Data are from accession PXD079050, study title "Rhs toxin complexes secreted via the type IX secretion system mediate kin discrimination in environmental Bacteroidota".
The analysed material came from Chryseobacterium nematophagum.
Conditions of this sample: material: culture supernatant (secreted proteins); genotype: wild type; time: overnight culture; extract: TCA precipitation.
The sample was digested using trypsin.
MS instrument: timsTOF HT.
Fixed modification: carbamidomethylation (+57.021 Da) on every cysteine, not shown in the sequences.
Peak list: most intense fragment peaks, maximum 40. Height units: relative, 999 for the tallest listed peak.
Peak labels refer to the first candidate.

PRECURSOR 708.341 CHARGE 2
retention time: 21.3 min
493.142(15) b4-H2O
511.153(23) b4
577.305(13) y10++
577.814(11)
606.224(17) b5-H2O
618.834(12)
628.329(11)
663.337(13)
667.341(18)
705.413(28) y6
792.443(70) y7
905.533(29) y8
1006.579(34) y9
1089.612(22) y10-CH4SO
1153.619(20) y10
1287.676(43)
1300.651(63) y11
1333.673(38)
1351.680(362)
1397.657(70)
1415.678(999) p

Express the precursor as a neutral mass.
It is 1414.667 Da, since (m/z − 1.00728) × 2 gives that value.

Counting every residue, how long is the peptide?
Residue count: 12.

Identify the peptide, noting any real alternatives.
DM(+15.99)M(+15.99)TISSKETLK
Conf.: very high
Not ruled out: n/a

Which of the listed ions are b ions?
b4.